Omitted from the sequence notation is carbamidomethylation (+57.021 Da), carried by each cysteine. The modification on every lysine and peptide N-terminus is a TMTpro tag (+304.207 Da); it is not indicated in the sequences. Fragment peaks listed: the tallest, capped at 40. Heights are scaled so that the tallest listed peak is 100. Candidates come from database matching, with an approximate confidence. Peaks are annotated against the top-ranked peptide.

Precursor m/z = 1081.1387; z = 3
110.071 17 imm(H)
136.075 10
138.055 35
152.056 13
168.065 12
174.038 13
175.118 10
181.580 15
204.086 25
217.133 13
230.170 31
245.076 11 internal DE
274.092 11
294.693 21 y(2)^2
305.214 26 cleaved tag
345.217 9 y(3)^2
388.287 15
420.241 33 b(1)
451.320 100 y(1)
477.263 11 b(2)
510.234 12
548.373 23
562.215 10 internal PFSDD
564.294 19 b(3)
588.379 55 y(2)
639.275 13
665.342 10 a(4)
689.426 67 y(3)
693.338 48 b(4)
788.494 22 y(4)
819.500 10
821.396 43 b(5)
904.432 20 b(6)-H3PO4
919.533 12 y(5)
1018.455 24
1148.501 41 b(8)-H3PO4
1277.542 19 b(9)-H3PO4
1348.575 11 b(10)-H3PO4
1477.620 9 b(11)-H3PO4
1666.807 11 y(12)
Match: DGSEQT(ph)DEEAEGPFSDDEMVTHK [confident, 99%]
Monoisotopic mass: 3240.3939 Da
Precursor mass error: +0.1 ppm
Matched intensity: 69%
Bond coverage: 11 of 22
Source protein: Receptor expression-enhancing protein 3 (Reep3, Q99KK1)
Residues: 195-217
Protein's organism: Mus musculus
Order taken from the database: T6-E11, G12-E18

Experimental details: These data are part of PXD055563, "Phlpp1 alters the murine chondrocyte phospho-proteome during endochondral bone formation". Biological source: Mus musculus. Recorded for this sample: material: chondrocytes; extract: phosphopeptide enriched (Fe-NTA); fraction: 02. Digestion: trypsin. The instrument used was Orbitrap Fusion Lumos.